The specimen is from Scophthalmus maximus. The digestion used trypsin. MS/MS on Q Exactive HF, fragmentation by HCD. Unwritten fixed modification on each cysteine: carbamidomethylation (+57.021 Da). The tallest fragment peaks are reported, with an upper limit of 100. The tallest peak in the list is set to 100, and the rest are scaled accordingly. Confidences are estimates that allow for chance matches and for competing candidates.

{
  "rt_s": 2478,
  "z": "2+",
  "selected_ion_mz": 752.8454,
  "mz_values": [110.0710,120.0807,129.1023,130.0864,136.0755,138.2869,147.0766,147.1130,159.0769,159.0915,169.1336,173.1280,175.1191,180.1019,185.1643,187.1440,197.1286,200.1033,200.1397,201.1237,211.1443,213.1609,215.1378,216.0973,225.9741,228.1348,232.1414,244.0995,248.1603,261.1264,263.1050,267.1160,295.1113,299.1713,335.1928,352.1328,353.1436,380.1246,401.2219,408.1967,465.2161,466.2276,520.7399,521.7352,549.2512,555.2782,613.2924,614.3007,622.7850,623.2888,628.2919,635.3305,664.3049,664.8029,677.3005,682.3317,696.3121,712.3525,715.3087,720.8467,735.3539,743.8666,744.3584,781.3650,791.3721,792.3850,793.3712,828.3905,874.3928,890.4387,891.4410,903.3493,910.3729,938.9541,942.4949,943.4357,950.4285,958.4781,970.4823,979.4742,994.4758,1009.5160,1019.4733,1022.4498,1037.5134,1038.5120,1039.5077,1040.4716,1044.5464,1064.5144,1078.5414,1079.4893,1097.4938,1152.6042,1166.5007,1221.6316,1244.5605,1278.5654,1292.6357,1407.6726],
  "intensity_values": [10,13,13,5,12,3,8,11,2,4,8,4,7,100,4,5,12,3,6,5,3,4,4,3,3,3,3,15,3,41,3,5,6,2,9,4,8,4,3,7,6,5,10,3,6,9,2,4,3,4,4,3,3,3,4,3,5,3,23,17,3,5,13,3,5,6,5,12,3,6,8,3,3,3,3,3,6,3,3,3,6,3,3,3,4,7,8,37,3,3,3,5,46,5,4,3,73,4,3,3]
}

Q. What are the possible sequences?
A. IM(+15.99)FGPDICGYSTK
Confidence: 0.99

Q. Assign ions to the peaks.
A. y(1) at 147.1130 | y(2) at 248.1603 | y(3) at 335.1928 | y(5) at 555.2782 | y(6) at 715.3087 | y(7) at 828.3905 | y(9) at 1040.4716 | y(9)++ at 520.7399 | y(10) at 1097.4938 | y(10)++ at 549.2512 | y(11) at 1244.5605 | y(11)++ at 622.7850 | b(2) at 261.1264 | b(3) at 408.1967 | b(4) at 465.2161 | b(6) at 677.3005 | y(1)-H2O at 129.1023 | y(1)-NH3 at 130.0864 | y(10)-H2O at 1079.4893 | b(2)-CH4SO at 197.1286 | b(4)-CH4SO at 401.2219 | b(9)-CH4SO at 943.4357 | parent-CH4SO++ at 720.8467 | int M(+15.99)F-CO at 267.1160 | int M(+15.99)F at 295.1113 | int M(+15.99)FG at 352.1328 | Imm-F at 120.0807 | Imm-Y at 136.0755 | y(11)++ 13C at 623.2888

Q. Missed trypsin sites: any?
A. None present.

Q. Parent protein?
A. Calreticulin (SMAX5B_000946, A0A2U9C4P8), residues 131 to 143; the same sequence is also encoded elsewhere (other genes: 2).

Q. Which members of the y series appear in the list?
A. y1, y2, y3, y5, y6, y7, y9, y10 and y11.